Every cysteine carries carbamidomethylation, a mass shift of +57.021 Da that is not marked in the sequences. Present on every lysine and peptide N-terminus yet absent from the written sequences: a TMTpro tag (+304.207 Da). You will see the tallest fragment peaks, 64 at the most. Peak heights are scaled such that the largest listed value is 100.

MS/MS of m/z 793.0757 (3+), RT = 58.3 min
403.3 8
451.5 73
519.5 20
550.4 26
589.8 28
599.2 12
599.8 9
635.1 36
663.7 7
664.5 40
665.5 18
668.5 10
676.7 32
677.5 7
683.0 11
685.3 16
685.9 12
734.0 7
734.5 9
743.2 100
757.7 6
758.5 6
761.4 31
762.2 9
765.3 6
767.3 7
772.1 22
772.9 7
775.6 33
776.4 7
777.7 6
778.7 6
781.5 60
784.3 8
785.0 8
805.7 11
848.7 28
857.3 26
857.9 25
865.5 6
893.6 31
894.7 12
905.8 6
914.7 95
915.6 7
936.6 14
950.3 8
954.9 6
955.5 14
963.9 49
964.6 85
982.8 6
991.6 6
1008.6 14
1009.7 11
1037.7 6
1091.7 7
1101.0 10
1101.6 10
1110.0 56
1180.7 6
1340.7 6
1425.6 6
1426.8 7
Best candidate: IYSHMTCATDTQNVK
Certainty: 99%
Other contenders: none close
Modifications: only the fixed ones; Formula: C89[13C]14H167N23[15N]4O32S2; Theoretical neutral mass: 2376.2063 Da; Error: -0.4 ppm; Intensity explained: 53%; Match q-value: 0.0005; Measured neutral mass: 2376.205 Da; Order not fixed by the main ion series: I1-S3, T11-Q12
Assignments: {"y1": 451.5, "y2": 550.4, "y3": 664.5, "y5": 893.6, "y6": 1008.6, "y8": 1180.7, "y9": 1340.7, "b3": 668.5, "b4++": 403.3, "b5": 936.6, "b6": 1037.7, "b6++": 519.5, "b7++": 599.2, "b8++": 635.1, "b9++": 685.3, "b10++": 743.2, "b12++": 857.3, "b13++": 914.7, "b14++": 963.9, "y6-NH3": 991.6, "y7-H2O": 1091.7, "b9-H2O++": 676.7, "b10-H2O++": 734.0, "y3 isotope": 665.5, "y5 isotope": 894.7, "y6 isotope": 1009.7}

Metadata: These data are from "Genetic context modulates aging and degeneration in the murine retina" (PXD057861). The sample material stems from Mus musculus. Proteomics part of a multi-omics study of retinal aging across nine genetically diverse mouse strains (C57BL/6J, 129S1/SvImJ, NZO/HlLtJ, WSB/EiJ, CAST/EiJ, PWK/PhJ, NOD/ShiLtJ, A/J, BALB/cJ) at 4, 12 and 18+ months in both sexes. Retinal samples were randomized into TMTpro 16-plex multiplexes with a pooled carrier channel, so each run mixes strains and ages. Experimental condition: material: retina; mixed conditions: nine mouse strains at 4, 12 and 18 months, both sexes, plus pooled carrier channel. The protease here was trypsin. Data were collected with CID fragmentation on Orbitrap Eclipse. Fragment masses are of low resolution, good to about 0.5 m/z.